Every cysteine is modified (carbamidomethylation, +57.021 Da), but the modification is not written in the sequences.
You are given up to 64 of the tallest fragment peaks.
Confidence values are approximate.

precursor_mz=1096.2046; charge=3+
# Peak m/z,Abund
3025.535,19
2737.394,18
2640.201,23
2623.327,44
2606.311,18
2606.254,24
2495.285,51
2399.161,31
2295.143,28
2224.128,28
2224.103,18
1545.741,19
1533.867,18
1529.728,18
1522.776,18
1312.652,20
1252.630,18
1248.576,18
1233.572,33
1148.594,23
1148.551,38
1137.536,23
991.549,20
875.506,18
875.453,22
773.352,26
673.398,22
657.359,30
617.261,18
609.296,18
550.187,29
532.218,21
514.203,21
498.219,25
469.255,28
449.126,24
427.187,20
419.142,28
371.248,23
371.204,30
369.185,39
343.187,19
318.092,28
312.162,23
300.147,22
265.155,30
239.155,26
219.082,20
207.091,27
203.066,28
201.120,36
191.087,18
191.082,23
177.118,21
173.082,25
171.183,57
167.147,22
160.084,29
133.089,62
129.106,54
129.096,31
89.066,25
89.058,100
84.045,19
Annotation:
* 673.398 = y7
* 875.453 = y9 +SD
* 1252.630 = y12 +FET
* 1148.594 = y22 2+
* 1312.652 = y25 2+ +QSI
* 2737.394 = y26 +L
* 219.082 = b2 +MS
* 449.126 = b4 +DD
* 550.187 = b5 +T
* 1248.576 = b12
* 3025.535 = b28
* 2606.311 = y25-H2O
* 191.087 = a2
* 84.045 = imm(E-H2O)
Best match: MSDDTLQSIADAIAAFKQQFETSDGKLLGEG 90%
Mods: none; Explained intensity: 16%; From protein: ATP synthase subunit alpha (atpA, A0ABN8UT89); Location: 493-523; Observed mass: 3285.592 Da; Order not shown by the fragments: M1-S2, Q7-I9, A10-A12, I13-Q19, F20-T22, S23-D24, G25-L28, G29-G31

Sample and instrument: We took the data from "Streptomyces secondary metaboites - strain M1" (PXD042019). The sample comes from Streptomyces globisporus. A Streptomyces globisporus isolate (strain M1) from the rhizosphere of a traditional medicinal plant was characterised as a source of antimicrobial secondary metabolites. Its intracellular proteome from mycelium of a three-day broth culture was profiled by a single label-free shotgun proteomics run. Sample conditions: strain: M1 (rhizosphere isolate); material: mycelium (intracellular proteins); time: 3 days; extract: tryptic/Lys-C peptides of TCA-precipitated protein. Protease: trypsin. MS instrument: TripleTOF 5600.